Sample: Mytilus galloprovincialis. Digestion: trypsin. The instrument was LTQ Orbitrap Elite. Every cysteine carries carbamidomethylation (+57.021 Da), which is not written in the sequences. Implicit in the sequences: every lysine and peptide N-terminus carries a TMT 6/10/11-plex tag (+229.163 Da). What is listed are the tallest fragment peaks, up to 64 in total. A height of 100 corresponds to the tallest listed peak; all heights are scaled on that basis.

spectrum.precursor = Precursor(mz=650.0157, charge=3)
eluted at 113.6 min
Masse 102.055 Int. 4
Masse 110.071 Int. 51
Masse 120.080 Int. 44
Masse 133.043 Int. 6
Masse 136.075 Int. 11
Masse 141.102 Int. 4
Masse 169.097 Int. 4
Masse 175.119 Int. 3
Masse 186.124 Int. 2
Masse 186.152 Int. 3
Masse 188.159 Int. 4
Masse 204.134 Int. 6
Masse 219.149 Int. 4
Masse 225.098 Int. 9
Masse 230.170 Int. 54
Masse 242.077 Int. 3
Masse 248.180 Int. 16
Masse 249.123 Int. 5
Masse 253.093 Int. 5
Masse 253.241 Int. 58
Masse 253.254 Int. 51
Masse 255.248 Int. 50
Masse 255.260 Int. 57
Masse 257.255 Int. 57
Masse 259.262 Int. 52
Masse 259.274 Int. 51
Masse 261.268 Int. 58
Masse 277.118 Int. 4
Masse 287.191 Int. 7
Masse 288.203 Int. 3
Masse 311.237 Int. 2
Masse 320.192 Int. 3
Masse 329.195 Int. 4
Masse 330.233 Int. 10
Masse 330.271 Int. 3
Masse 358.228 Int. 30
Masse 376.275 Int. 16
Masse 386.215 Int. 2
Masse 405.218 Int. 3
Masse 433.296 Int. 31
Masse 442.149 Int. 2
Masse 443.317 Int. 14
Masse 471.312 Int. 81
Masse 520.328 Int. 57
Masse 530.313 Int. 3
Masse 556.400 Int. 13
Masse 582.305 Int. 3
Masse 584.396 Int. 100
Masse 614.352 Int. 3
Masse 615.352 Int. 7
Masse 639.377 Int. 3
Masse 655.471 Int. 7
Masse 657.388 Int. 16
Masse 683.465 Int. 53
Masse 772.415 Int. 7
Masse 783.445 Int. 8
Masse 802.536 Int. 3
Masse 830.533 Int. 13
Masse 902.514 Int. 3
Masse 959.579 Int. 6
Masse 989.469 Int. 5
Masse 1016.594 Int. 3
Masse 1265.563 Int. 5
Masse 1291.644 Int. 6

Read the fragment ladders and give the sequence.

Taking the precursor at m/z 650.0157 with its charge of 3+, we get a neutral mass of 1947.025 Da.

The y ions, taken from the C-terminus, build up from water plus a proton (19.018):
y1 376.275: +357.257 = K(+229.16)
y2 433.296: +57.021 = G
y3 520.328: +87.032 = S
y4 657.388: +137.060 = H
y5 772.415: +115.027 = D
y7 989.469: +217.054 = possibly C(+57.02) + G
From the last y ion to the intact peptide (MH+): 958.56 = a stretch of undetermined residues

Here is the b series, read from the N-terminus and starting from a proton (1.007):
b1 287.191: +286.184 = G with the terminal +229.16
b2 358.228: +71.037 = A
b3 471.312: +113.084 = L/I
b4 584.396: +113.084 = L/I
b5 683.465: +99.069 = V
b6 830.533: +147.068 = F
b7 959.579: +129.046 = E
b8 1016.594: +57.015 = G
b10 1291.644: +275.050 = possibly C(+57.02) + D

Joining the ladders at b 1016.594 and y 772.415: 160.03 = C(+57.02)

The spectrum matches GALIVFEGCDHSGK, whose calculated mass is 1947.029 Da. The ladders do not distinguish L from I.

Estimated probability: 0.99
Peak assignments: 376.275 y1; 433.296 y2; 520.328 y3; 657.388 y4; 329.195 y4++; 772.415 y5; 989.469 y7; 287.191 b1; 358.228 b2; 471.312 b3; 584.396 b4; 683.465 b5; 830.533 b6; 959.579 b7; 1016.594 b8; 1291.644 b10; 639.377 y4-H2O; 320.192 y4-H2O++; 330.233 a2; 443.317 a3; 556.400 a4; 655.471 a5; 802.536 a6; 225.098 HS internal; 249.123 FE-CO internal; 253.093 DH internal; 277.118 FE internal; 102.055 immonium E; 110.071 immonium H; 120.080 immonium F; 133.043 immonium C(cam); 230.170 tag ion